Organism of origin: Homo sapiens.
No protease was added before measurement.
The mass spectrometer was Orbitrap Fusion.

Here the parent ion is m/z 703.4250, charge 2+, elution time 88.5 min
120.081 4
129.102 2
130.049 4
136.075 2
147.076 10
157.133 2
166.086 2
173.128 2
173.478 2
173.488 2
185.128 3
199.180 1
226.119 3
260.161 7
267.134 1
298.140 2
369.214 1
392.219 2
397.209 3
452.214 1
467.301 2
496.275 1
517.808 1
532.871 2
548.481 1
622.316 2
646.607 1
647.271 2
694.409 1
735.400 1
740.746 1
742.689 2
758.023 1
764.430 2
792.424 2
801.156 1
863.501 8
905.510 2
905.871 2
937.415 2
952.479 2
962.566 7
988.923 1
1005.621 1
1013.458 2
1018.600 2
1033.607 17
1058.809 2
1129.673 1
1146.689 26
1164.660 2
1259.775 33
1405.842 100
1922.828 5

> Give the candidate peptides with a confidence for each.
KLPQPEAVVALLQ
Reliability: confident

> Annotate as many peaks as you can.
y(1)-NH3 130.049; y(1) 147.076; int AL-CO 157.133; int AL 185.128; int PQ 226.119; y(2) 260.161; int PEA 298.140; int PEAV 397.209; int PQPE 452.214; b(4) 467.301; int PEAVV 496.275; int PQPEAV 622.316; b(7) 764.430; b(8) 863.501; b(9) 962.566; b(10) 1033.607; b(11)-NH3 1129.673; b(11) 1146.689; y(11) 1164.660; b(12) 1259.775; prec 1405.842